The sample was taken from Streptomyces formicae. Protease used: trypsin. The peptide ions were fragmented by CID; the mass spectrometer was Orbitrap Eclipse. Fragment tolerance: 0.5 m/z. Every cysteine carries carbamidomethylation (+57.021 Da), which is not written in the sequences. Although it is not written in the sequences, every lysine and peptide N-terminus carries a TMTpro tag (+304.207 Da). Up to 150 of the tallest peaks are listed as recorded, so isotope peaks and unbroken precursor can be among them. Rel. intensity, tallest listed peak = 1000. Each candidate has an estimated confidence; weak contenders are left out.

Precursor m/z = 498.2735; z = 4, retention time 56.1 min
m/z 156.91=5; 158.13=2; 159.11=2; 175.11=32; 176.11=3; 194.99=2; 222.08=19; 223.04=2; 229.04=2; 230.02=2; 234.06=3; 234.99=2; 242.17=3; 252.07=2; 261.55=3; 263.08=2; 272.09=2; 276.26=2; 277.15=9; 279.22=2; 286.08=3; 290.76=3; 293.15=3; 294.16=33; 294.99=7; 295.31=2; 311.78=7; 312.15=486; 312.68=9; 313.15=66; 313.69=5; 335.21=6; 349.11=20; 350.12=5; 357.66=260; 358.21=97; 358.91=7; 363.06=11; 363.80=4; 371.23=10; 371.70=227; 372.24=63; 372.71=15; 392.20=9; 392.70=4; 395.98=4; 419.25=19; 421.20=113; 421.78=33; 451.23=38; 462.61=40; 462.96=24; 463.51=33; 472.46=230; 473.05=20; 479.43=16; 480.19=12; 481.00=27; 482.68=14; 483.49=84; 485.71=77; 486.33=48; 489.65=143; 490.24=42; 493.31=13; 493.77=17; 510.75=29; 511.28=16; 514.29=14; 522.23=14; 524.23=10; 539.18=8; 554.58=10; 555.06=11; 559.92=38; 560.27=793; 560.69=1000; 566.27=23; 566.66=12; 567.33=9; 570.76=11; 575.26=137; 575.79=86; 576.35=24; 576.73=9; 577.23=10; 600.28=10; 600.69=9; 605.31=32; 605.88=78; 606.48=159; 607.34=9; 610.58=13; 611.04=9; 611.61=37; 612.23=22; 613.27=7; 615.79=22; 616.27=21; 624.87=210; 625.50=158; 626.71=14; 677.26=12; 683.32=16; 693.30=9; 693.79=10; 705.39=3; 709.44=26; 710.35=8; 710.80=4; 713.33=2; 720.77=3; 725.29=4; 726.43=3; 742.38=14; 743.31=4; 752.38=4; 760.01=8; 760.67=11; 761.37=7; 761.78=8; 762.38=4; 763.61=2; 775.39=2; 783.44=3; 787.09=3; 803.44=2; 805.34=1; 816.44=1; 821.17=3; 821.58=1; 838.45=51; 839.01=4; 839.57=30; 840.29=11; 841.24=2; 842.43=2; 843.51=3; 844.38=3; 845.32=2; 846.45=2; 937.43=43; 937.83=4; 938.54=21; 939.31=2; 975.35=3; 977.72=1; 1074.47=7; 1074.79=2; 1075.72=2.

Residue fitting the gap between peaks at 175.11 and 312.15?
Measured gap 137.04 versus residue mass 137.06: a match to histidine (H).

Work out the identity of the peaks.
| m/z | ion |
|---|---|
| 175.11 | y1 +R |
| 312.15 | y2 +H |
| 510.75 | y9^2 |
| 575.26 | y10^2 +E |
| 624.87 | y11^2 +V |
| 605.31 | b2 +NW |
| 371.70 | b3^2 +H |
| 421.20 | b4^2 +V |
| 485.71 | b5^2 +E |
| 606.48 | b8^2 +GLA |
| 489.65 | b10^3 +VR |
| 560.69 | b12^3 +PD |
| 294.16 | y2-H2O |

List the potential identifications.
NWHVEGLAVRPDHR
Est. probability: 99%
Could also be: n/a

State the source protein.
tRNA (adenine(58)-N(1))-methyltransferase TrmI (KY5_1453c, A0A291Q421), residues 240 to 253 (not unique: other genes encoding it, 1).